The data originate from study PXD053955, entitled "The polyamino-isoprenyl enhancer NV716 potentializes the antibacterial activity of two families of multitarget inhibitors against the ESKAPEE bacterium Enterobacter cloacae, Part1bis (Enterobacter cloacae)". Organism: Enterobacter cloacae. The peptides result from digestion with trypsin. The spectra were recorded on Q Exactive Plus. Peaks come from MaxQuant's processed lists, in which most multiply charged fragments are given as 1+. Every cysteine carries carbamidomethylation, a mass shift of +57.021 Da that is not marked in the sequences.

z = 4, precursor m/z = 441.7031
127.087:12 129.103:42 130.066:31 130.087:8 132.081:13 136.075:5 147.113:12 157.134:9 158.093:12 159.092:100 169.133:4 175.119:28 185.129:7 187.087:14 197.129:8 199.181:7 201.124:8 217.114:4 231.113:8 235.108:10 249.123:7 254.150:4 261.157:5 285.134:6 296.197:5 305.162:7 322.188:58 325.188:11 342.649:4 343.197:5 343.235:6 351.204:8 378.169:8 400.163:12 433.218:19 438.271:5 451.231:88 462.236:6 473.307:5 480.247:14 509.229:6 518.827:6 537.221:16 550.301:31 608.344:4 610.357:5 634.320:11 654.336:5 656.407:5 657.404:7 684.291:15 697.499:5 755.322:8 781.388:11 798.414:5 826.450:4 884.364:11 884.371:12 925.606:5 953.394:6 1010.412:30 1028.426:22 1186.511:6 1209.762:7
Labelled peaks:
* 175.119 = y1 +R
* 322.188 = y2 +F
* 451.231 = y3 +E
* 550.301 = y4 +V
* 400.163 = b3 +DFH
* 537.221 = b4 +H
* 684.291 = b5 +F
* 342.649 = b5²⁺
* 755.322 = b6 +A
* 378.169 = b6²⁺
* 884.371 = b7 +E
* 1028.426 = b9 +SG
* 158.093 = y1-NH3
* 305.162 = y2-NH3
* 433.218 = y3-H2O
* 217.114 = y3-H2O²⁺
* 953.394 = b8-H2O
* 1010.412 = b9-H2O
* 235.108 = a2
* 509.229 = a4
* 285.134 = internal FH
* 159.092 = immonium W
Call: DFHHFAESGWVEFR (confidence 99%)
Modified residues: none
Theoretical neutral mass: 1762.7852 Da
Share of listed intensity explained: 58%
Bond coverage: 10 of 13
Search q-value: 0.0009
Observed mass: 1762.783 Da